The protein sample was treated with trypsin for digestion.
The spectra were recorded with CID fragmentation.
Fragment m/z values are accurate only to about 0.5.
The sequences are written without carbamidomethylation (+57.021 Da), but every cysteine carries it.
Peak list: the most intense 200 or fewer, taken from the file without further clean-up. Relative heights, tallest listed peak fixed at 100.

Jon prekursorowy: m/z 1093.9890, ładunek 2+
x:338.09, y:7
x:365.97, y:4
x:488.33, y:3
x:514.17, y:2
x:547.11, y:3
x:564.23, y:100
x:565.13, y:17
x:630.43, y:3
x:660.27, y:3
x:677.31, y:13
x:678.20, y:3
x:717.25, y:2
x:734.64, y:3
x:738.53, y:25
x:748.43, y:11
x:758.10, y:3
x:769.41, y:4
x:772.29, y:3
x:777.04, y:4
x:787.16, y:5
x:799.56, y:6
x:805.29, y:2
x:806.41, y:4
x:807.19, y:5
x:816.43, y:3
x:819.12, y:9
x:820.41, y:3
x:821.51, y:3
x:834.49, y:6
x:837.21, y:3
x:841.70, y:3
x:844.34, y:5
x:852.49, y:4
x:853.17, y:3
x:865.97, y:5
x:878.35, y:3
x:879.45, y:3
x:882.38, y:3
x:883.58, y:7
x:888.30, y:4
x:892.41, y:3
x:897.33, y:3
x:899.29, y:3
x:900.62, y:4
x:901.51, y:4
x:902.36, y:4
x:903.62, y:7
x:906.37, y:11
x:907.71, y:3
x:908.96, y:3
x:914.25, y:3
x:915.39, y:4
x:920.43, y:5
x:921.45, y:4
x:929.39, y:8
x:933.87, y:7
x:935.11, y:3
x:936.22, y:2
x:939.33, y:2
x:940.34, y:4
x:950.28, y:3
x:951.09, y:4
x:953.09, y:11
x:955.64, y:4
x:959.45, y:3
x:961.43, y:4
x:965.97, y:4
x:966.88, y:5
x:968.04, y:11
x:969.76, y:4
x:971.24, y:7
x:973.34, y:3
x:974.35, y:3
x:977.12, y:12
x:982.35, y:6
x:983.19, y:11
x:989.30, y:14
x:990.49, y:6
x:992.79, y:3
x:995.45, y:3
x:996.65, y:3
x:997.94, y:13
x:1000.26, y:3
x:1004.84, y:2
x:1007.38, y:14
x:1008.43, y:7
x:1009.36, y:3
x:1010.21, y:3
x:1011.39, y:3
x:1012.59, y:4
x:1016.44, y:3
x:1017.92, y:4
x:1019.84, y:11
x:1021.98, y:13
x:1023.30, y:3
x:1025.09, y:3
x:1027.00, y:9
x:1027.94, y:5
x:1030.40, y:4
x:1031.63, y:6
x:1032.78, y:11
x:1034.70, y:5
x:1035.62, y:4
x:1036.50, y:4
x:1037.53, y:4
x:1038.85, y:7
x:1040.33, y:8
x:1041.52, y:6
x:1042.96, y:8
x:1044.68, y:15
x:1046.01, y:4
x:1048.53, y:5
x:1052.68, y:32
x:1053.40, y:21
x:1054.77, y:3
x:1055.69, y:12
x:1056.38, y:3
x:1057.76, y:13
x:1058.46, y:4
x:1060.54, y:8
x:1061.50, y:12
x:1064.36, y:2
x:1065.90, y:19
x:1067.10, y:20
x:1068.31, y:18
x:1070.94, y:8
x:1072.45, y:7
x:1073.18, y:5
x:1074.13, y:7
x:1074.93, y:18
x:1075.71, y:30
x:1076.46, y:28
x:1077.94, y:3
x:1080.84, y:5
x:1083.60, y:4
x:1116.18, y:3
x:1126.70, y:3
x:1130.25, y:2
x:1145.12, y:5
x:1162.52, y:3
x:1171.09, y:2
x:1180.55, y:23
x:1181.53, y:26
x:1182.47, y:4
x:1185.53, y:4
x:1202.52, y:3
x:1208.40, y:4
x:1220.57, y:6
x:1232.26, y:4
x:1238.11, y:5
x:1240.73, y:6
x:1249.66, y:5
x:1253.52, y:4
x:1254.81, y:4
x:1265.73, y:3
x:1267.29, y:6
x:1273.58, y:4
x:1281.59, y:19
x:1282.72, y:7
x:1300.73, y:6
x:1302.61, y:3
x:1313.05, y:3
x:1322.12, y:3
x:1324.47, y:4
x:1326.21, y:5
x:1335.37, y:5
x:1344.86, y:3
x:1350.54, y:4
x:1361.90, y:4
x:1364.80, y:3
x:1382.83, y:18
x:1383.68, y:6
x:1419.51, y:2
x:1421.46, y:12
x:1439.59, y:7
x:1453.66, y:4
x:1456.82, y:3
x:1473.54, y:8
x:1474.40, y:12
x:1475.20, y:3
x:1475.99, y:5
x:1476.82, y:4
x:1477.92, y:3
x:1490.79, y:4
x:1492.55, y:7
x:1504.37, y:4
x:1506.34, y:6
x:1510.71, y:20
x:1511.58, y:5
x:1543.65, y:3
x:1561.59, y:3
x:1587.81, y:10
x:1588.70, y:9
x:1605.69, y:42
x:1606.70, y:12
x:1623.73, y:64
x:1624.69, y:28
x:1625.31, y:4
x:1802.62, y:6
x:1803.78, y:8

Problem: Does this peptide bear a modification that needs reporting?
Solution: No, nothing to report.

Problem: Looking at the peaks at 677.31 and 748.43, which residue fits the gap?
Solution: Gap of 71.12 observed, consistent with residue mass 71.04 for alanine (A).

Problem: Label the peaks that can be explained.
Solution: 338.09: y2 | 564.23: y4 | 565.13: y4 isotope | 677.31: y5 | 678.20: y5 isotope | 748.43: y6 | 805.29: b8 | 878.35: a9 | 888.30: b9-H2O | 906.37: b9 | 920.43: y8 | 989.30: b10-H2O | 990.49: b10-H2O isotope | 1007.38: b10 | 1008.43: b10 isotope | 1083.60: y9 | 1180.55: y10 | 1281.59: y11 | 1282.72: y11 isotope | 1350.54: b13-H2O | 1382.83: y12 | 1383.68: y12 isotope | 1421.46: b14-H2O | 1439.59: b14 | 1453.66: y13 | 1492.55: b15-H2O | 1510.71: y14 | 1511.58: y14 isotope | 1605.69: b16-H2O | 1606.70: b16-H2O isotope | 1623.73: b16 | 1624.69: b16 isotope

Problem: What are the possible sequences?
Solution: DEDDTTGATTPYTAAIPEYR, 99%